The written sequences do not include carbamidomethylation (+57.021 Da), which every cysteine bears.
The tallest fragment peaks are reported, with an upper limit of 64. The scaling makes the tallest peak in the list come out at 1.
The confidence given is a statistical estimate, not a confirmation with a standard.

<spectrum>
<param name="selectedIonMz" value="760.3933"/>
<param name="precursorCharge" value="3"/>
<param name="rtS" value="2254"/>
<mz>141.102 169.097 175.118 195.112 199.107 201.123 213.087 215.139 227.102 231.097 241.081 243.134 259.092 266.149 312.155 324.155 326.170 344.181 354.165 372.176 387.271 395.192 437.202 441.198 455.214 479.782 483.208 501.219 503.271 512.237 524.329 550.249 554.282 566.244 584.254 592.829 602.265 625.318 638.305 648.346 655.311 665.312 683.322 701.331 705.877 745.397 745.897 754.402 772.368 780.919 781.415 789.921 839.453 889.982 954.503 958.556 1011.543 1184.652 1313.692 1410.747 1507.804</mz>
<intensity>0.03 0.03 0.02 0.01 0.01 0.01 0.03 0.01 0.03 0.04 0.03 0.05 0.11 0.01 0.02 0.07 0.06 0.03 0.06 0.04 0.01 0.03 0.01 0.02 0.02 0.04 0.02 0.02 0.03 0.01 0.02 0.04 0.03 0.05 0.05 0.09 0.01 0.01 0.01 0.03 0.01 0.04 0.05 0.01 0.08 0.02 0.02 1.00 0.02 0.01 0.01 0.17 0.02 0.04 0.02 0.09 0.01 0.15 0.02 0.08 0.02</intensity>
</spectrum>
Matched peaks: y1 +R = 175.118; y3 +VL = 387.271; y4 +H = 524.329; y8 = 958.556; y8++ = 479.782; y10 +PE = 1184.652; y10++ = 592.829; y11 +E = 1313.692; y12 +P = 1410.747; y12++ = 705.877; y13 +P = 1507.804; y13++ = 754.402; y14++ +A = 789.921; y15++ +V = 839.453; y16++ +T = 889.982; y17++ +E = 954.503; b2 +EE = 259.092; b3 +L = 372.176; b4 +E = 501.219; b5 +T = 602.265; b6 +V = 701.331; b7 +A = 772.368; y11-H2O++ = 648.346; y13-H2O++ = 745.397; y13-NH3++ = 745.897; y14-H2O++ = 780.919; y14-NH3++ = 781.415; b2-H2O = 241.081; b3-H2O = 354.165; b4-H2O = 483.208; b5-H2O = 584.254; b6-H2O = 683.322; a2 = 231.097; a3 = 344.181; AP-CO internal = 141.102; AP internal = 169.097; PP internal = 195.112; PE-CO internal = 199.107; TV internal = 201.123; EL-CO internal = 215.139; PE internal = 227.102; EL internal = 243.134; APP internal = 266.149; PPE internal = 324.155; APPE internal = 395.192; PPEPE internal = 550.249
Candidates:
#1 EELETVAPPEPEPSHIHVLR - 0.99
PTMs: none; Monoisotopic mass: 2278.1594 Da; Error: -0.6 ppm; Share of listed intensity explained: 88%; Protein's organism: Homo sapiens; Precursor neutral mass: 2278.158 Da

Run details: Organism(s): Homo sapiens. Enzyme: trypsin. Fragmented by HCD.